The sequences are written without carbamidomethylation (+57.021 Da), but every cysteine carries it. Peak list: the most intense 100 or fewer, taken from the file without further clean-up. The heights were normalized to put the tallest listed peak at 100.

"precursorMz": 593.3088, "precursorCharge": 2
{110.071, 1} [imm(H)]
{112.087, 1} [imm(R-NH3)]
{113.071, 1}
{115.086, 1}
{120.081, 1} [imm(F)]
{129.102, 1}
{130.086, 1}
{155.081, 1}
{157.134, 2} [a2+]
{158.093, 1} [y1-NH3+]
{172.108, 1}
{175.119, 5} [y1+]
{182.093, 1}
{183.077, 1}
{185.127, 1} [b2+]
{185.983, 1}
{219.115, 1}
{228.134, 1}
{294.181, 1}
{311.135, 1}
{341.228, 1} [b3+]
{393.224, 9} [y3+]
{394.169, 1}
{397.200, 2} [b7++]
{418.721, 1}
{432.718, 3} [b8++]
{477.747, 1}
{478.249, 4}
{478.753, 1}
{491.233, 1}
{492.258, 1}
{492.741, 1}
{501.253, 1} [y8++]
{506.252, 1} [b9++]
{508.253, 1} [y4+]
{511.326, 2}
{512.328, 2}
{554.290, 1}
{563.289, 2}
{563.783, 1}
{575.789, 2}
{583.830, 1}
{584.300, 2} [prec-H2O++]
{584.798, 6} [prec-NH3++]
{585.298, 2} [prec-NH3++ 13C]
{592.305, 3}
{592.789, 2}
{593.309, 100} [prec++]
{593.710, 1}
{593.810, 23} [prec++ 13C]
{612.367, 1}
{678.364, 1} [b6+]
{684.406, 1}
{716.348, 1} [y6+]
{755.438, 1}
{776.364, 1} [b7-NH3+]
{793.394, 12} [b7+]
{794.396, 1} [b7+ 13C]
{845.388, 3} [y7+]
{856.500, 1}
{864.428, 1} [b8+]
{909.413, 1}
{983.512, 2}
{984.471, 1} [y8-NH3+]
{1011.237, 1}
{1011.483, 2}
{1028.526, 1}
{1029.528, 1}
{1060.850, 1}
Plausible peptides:
1) ALREAHDAFR	99%
Matched intensity: 80%
Backbone bonds with an ion: 7 of 9
Observed mass: 1184.603 Da
Residues whose order the peaks leave open: A1-L2, A5-H6

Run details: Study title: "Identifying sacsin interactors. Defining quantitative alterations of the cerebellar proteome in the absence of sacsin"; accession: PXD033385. The study's record names Homo sapiens and Mus musculus. Sample details: strain: C57BL/6; material: cerebellum; genotype: wild type; extract: whole tissue lysate (8 M urea); method: Orbitrap Exploris 480. Protease for the digest: trypsin. Fragmentation method: HCD.